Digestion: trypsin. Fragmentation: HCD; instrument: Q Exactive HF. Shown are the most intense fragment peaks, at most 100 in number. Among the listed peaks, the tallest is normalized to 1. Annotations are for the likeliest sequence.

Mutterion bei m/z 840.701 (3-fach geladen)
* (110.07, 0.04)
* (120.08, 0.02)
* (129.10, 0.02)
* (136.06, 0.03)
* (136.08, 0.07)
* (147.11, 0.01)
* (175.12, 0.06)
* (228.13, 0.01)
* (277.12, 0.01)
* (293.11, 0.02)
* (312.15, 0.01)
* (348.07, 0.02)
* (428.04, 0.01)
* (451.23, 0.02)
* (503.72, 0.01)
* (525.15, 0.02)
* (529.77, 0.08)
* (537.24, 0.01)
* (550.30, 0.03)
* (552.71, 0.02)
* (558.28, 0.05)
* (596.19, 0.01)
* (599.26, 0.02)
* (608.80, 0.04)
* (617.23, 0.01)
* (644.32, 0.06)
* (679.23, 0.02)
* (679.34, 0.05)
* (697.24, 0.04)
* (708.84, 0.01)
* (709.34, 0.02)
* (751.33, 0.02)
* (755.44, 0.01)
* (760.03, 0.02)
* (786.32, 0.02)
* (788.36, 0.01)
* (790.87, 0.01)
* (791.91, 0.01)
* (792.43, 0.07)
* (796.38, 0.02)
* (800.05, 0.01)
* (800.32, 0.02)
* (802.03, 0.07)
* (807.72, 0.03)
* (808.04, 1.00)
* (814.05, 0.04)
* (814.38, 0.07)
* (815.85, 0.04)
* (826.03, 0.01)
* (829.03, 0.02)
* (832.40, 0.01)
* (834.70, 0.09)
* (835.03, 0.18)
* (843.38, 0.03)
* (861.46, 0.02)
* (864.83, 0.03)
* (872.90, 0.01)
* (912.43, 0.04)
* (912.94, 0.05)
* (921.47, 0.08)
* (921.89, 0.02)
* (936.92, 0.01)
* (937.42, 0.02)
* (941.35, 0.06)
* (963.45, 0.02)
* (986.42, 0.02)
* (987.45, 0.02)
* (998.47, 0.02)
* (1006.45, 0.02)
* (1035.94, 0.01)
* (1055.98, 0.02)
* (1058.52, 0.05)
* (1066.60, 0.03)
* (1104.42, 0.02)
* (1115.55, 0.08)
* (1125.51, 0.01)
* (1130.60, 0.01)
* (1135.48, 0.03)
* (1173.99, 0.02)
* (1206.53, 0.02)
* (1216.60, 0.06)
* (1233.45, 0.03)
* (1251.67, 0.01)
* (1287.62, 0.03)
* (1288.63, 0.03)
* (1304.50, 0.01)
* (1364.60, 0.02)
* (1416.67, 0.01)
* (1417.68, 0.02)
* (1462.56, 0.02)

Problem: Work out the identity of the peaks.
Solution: Imm-H at 110.07 | Imm-F at 120.08 | Imm-Y at 136.08 | y(1) at 175.12 | int. FE at 277.12 | int. YE at 293.11 | b(2)-18 at 312.15 | y(3) at 451.23 | b(8)-98(2+) at 503.72 | y(8)(2+) at 529.77 | int. PFYE at 537.24 | y(4) at 550.30 | b(8)(2+) at 552.71 | y(9)(2+) at 558.28 | b(5)-98 at 599.26 | y(10)(2+) at 608.80 | b(9)(2+) at 617.23 | y(11)(2+) at 644.32 | b(5)-18 at 679.23 | y(5) at 679.34 | b(5) at 697.24 | y(12)(2+) at 708.84 | y(12)(2+) isotope at 709.34 | b(13)-98(2+) at 751.33 | y(6) at 792.43 | b(13)(2+) at 800.32 | p-98(3+) at 808.04 | b(14)-98(2+) at 815.85 | p-18(3+) at 834.70 | p-17(3+) at 835.03 | b(7)-98 at 843.38 | b(14)(2+) at 864.83 | y(15)(2+) at 912.43 | y(15)(2+) isotope at 912.94 | y(7) at 921.47 | b(16)-98(2+) at 936.92 | b(16)-98(2+) isotope at 937.42 | b(7) at 941.35 | b(8)-98 at 1006.45 | y(8) at 1058.52 | b(8) at 1104.42 | y(9) at 1115.55 | b(9)-98 at 1135.48 | b(10)-98 at 1206.53 | y(10) at 1216.60 | b(9) at 1233.45 | y(11) at 1287.62 | y(11) isotope at 1288.63 | b(10) at 1304.50 | b(12)-98 at 1364.60 | y(12) at 1416.67 | y(12) isotope at 1417.68 | b(12) at 1462.56

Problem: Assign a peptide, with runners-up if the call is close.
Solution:
#1 [+42.0106]-MRDAT[+79.9663]PFYEATGHEIEVFER (firm, 99%)

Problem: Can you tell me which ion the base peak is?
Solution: For m/z 808.04, the assignment is p-98(3+): the whole peptide after loss of phosphoric acid.

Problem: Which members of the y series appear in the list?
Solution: y1, y3, y4, y5, y6, y7, y8, y9, y10, y11, y12 and y15.